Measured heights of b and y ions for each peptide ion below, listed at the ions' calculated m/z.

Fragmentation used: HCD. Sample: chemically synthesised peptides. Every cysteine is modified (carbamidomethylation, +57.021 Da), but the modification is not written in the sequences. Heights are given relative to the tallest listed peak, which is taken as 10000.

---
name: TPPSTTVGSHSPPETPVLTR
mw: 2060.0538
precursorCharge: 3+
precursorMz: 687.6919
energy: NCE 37
data:
  175.119: 1200  # y1
  199.108: 3201  # b2
  276.167: 300  # y2
  293.190: 300  # y5^2
  296.160: 300  # b3
  383.193: 500  # b4
  389.251: 400  # y3
  456.761: 1801  # y8^2
  484.240: 300  # b5
  505.287: 6099  # y9^2
  585.288: 100  # b6
  585.372: 2600  # y5
  617.333: 400  # y11^2
  684.356: 100  # b7
  686.420: 2600  # y6
  689.360: 200  # y13^2
  738.894: 400  # y14^2
  741.378: 100  # b8
  789.418: 300  # y15^2
  815.462: 1100  # y7
  828.410: 200  # b9
  839.942: 300  # y16^2
  883.458: 500  # y17^2
  912.515: 5200  # y8
  931.984: 1899  # y18^2
  1009.568: 10000  # y9
  1096.600: 3101  # y10
  1233.659: 900  # y11
  1320.691: 400  # y12
  1377.712: 1600  # y13
  1476.781: 300  # y14

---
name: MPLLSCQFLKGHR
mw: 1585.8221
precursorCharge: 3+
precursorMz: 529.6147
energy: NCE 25
data:
  175.119: 548  # y1
  229.101: 685  # b2
  342.185: 1507  # b3
  369.199: 548  # y3
  455.269: 411  # b4
  497.294: 548  # y4
  523.272: 822  # y8^2
  566.788: 4933  # y9^2
  610.378: 274  # y5
  623.330: 5753  # y10^2
  679.872: 6027  # y11^2
  728.398: 10000  # y12^2

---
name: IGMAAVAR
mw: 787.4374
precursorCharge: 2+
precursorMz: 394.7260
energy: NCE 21
data:
  171.113: 2200  # b2
  175.119: 200  # y1
  246.156: 500  # y2
  302.153: 1100  # b3
  309.673: 2100  # y6^2
  345.224: 1100  # y3
  373.190: 500  # b4
  416.262: 3701  # y4
  444.228: 200  # b5
  487.299: 5898  # y5
  618.339: 3701  # y6
  675.361: 10000  # y7

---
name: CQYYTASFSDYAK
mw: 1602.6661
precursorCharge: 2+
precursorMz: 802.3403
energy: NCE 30
data:
  147.113: 1500  # y1
  218.150: 700  # y2
  289.096: 10000  # b2
  381.213: 1600  # y3
  452.160: 3999  # b3
  496.240: 700  # y4
  583.272: 1700  # y5
  615.223: 300  # b4
  730.341: 1100  # y6
  817.373: 3301  # y7
  888.410: 3401  # y8
  989.457: 6401  # y9
  1152.521: 5400  # y10
  1315.584: 5400  # y11